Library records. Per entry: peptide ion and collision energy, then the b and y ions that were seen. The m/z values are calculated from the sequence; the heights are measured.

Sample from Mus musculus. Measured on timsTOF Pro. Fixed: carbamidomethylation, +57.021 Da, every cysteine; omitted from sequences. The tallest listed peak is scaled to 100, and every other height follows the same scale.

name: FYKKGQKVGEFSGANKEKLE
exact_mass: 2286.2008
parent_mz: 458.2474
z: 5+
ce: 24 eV
MZ: [311.1390, 323.6921, 389.2395, 439.2340, 444.7429, 488.2589, 518.2820, 583.3218, 626.3144, 646.3770, 654.8251, 704.3594, 728.8828, 752.4090, 760.4199, 764.4014, 860.9468, 888.4785, 949.9916, 975.5106]
intensity: [30.1, 89.3, 61.2, 60.2, 81.5, 100.0, 79.6, 89.3, 66.0, 35.0, 66.0, 79.6, 47.6, 41.7, 58.3, 46.6, 21.4, 25.2, 44.7, 18.4]
assignment: ["b2", "y5 2+", "y3", "b3", "y8 2+", "y9 2+", "y4", "b10 2+", "y11 2+", "y5", "y12 2+", "y13 2+", "b13 2+", "b6", "y6", "b14 2+", "y16 2+", "y8", "b17 2+", "y9"]

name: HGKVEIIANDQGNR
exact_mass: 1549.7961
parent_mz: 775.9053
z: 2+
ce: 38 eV
MZ: [323.1826, 422.2510, 474.2419, 551.2936, 664.3777, 703.3118, 774.3489, 848.4988, 887.4330, 1000.5170]
intensity: [48.6, 91.7, 90.3, 93.1, 69.4, 100.0, 72.2, 66.7, 68.1, 29.2]
assignment: ["b3", "b4", "y4", "b5", "b6", "y6", "y7", "b8", "y8", "y9"]

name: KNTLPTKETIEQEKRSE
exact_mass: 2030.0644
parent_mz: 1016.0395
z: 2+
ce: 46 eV
MZ: [344.1928, 457.2769, 519.2885, 655.3774, 776.3897, 783.4723]
intensity: [58.4, 46.8, 100.0, 98.7, 45.5, 63.6]
assignment: ["b3", "b4", "y4", "b6", "y6", "b7"]

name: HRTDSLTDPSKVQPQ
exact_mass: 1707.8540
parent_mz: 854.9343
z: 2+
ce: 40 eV
MZ: [372.1878, 471.2562, 510.2419, 599.3511, 686.3832, 710.3580, 783.4359, 811.4057, 926.4326, 999.5106]
intensity: [52.6, 29.9, 41.2, 26.8, 22.7, 11.3, 71.1, 21.7, 100.0, 25.8]
assignment: ["y3", "y4", "b4", "y5", "y6", "b6", "y7", "b7", "b8", "y9"]

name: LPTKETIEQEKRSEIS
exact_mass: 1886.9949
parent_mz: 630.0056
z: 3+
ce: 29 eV
MZ: [456.7555, 488.7565, 585.3061, 591.3097, 660.3437, 670.3770, 719.4046, 724.8650, 788.9125, 835.4414, 839.4363, 848.4472, 887.9627, 891.9835, 912.5037, 976.5058]
intensity: [87.1, 64.8, 30.6, 43.5, 77.8, 37.0, 35.2, 100.0, 46.3, 52.8, 58.3, 50.0, 80.6, 67.6, 38.0, 38.9]
assignment: ["b8 2+", "y8 2+", "b10 2+", "y5", "y11 2+", "b6", "y6", "y12 2+", "y13 2+", "b14 2+", "y14 2+", "y7", "y15 2+", "b15 2+", "b8", "y8"]

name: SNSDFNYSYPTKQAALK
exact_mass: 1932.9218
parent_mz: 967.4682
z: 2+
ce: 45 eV
MZ: [402.2711, 404.1412, 530.3297, 828.3159, 856.5251, 1019.5884, 1078.4113]
intensity: [25.0, 100.0, 31.2, 60.4, 20.8, 52.1, 65.6]
assignment: ["y4", "b4", "y5", "b7", "y8", "y9", "b9"]

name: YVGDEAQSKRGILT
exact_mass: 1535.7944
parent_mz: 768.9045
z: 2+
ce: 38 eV
MZ: [320.1605, 435.1874, 559.3562, 564.2300, 635.2672, 687.4512, 763.3257, 774.4832, 850.3577, 902.5418, 973.5789, 978.4527, 1102.6215]
intensity: [44.1, 62.7, 44.1, 50.8, 11.9, 48.3, 24.6, 100.0, 19.5, 20.3, 46.6, 7.6, 35.6]
assignment: ["b3", "b4", "y5", "b5", "b6", "y6", "b7", "y7", "b8", "y8", "y9", "b9", "y10"]

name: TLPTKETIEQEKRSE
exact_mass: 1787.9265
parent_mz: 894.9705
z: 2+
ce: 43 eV
MZ: [312.1918, 391.1936, 413.2395, 519.2885, 541.3344, 648.3311, 670.3770, 771.4247, 776.3897, 884.5088, 905.4323, 1013.5513, 1018.5164]
intensity: [27.4, 93.1, 23.0, 89.2, 34.3, 35.3, 82.4, 56.9, 61.8, 27.9, 100.0, 38.2, 40.2]
assignment: ["b3", "y3", "b4", "y4", "b5", "y5", "b6", "b7", "y6", "b8", "y7", "b9", "y8"]

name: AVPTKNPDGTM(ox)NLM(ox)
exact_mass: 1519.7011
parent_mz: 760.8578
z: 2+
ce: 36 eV
MZ: [393.1802, 497.3082, 540.2156, 611.3511, 641.2633, 813.3117, 823.4308, 880.4523, 910.3645, 981.5000, 1024.4073]
intensity: [12.8, 31.4, 100.0, 93.0, 97.7, 59.3, 72.1, 93.0, 62.8, 22.1, 30.2]
assignment: ["y3", "b5", "y4", "b6", "y5", "y7", "b8", "b9", "y8", "b10", "y9"]

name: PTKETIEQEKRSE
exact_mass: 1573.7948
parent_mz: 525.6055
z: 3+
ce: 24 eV
MZ: [324.6692, 327.2027, 335.6921, 388.6985, 391.1936, 400.2134, 453.2198, 456.2453, 464.2427, 509.7618, 519.2885, 528.7640, 557.2930, 560.2856, 592.8115, 624.8069, 648.3311, 670.3770, 670.8621, 688.8544, 714.3781, 739.3783, 776.3897, 799.4196, 905.4323, 927.4782, 1018.5164, 1056.5208]
intensity: [7.7, 14.5, 7.3, 21.3, 9.9, 12.7, 20.6, 6.4, 9.4, 12.1, 25.2, 7.8, 10.8, 30.3, 1.0, 45.7, 32.2, 13.5, 6.0, 88.0, 5.1, 100.0, 36.7, 12.6, 23.4, 1.0, 5.8, 7.4]
assignment: ["y5 2+", "b3", "b6 2+", "y6 2+", "y3", "b7 2+", "y7 2+", "b4", "b8 2+", "y8 2+", "y4", "b9 2+", "b5", "y9 2+", "b10 2+", "y10 2+", "y5", "b6", "b11 2+", "y11 2+", "b12 2+", "y12 2+", "y6", "b7", "y7", "b8", "y8", "b9"]